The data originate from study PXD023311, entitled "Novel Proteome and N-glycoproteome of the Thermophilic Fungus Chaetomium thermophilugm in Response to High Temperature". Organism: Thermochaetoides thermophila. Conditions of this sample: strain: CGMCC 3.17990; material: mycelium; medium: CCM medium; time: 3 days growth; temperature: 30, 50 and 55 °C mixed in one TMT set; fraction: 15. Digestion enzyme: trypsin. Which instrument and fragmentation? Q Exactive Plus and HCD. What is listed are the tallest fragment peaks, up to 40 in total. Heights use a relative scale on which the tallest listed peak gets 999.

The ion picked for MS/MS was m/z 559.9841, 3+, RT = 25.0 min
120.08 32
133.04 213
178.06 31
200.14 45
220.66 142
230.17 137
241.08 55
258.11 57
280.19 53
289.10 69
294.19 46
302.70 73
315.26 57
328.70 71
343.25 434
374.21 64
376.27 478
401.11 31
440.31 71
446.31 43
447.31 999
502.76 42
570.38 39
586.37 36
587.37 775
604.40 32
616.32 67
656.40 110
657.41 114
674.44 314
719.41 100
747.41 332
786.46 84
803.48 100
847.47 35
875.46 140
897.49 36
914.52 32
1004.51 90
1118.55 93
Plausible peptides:
1) (+229.16)-LPFC(+57.02)QENLAK(+229.16) [very strong, 99%]
Modifications: a TMT 6/10/11-plex tag on the N-terminus, carbamidomethylation on C4 and a TMT 6/10/11-plex tag on K10; Calculated monoisotopic mass: 1676.9326 Da; Share of listed intensity explained: 82%; Organism: Chaetomium thermophilum; Residues the ladder does not order: none
Marked peaks: 120.08: immonium F | 133.04: immonium C(cam) | 230.17: cleaved tag | 258.11: int. QE | 289.10: int. C(+57.02)Q | 315.26: a1 | 343.25: b1 | 376.27: y1 | 440.31: b2 | 447.31: y2 | 587.37: b3 | 657.41: y4-NH3 | 674.44: y4 | 719.41: a4 | 747.41: b4 | 786.46: y5-NH3 | 803.48: y5 | 847.47: a5 | 875.46: b5 | 914.52: y6-NH3 | 1004.51: b6 | 1118.55: b7